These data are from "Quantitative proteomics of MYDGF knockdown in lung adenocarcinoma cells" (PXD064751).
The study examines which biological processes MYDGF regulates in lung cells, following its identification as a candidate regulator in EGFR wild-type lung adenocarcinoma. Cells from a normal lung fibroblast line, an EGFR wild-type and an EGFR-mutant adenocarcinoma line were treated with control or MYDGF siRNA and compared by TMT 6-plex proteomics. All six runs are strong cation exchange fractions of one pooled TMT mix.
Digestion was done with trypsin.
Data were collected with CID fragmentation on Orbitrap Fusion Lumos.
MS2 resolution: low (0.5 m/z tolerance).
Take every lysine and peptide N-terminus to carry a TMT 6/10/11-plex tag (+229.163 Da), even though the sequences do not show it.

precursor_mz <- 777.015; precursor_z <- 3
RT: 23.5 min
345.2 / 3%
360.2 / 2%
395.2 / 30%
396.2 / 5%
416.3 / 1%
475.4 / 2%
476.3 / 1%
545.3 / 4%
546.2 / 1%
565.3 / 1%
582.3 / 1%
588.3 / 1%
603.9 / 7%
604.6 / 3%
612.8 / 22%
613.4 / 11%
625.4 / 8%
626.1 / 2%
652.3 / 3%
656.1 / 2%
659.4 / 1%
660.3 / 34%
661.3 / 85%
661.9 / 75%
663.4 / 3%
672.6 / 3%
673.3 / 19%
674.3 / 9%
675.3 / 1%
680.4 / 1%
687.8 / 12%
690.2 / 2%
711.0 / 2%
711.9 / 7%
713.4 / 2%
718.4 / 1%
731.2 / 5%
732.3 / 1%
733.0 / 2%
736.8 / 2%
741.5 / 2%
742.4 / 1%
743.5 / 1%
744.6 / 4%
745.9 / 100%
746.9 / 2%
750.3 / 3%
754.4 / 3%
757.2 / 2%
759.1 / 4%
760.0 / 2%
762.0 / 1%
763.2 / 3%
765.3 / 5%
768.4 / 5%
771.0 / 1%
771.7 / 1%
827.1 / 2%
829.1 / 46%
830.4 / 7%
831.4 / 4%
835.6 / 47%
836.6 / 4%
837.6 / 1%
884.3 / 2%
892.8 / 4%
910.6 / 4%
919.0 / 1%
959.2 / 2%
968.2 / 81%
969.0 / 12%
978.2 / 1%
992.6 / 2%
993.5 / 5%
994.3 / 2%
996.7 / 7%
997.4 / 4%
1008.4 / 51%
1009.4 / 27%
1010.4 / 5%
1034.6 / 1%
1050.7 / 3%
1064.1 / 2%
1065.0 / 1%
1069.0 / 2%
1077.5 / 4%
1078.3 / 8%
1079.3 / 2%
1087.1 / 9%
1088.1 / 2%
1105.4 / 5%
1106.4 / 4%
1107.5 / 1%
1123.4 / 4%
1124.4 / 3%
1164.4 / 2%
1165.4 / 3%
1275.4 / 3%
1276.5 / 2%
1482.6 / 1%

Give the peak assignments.
* 395.2 = y3 +GYR
* 673.3 = y5 +YD
* 1008.4 = y8 +GYD
* 1123.4 = y9 +D
* 750.3 = y12(2+) +YGR
* 835.6 = y14(2+) +AV
* 892.8 = y15(2+) +D
* 345.2 = b1 +D
* 545.3 = b3 +AE
* 660.3 = b4 +D
* 731.2 = b5 +A
* 993.5 = b7 +VY
* 603.9 = b9(2+) +GR
* 661.3 = b10(2+) +D
* 829.1 = b13(2+) +GYD
* 910.6 = b14(2+) +Y
* 968.2 = b15(2+) +D
* 1078.3 = b17(2+) +GY
* 1105.4 = y9-H2O
* 396.2 = y3 M+1
* 546.2 = b3 M+1
* 674.3 = y5 M+1
* 732.3 = b5 M+1
* 994.3 = b7 M+1
* 1009.4 = y8 M+1
* 1124.4 = y9 M+1

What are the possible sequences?
* DAEDAVYGRDGYDYDGYR - 0.99

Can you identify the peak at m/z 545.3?
Peak m/z 545.3 -> b3: the first 3 residues (DAE), charge 1+.

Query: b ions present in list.
b1, b3, b4, b5, b7, b9, b10, b13, b14, b15 and b17.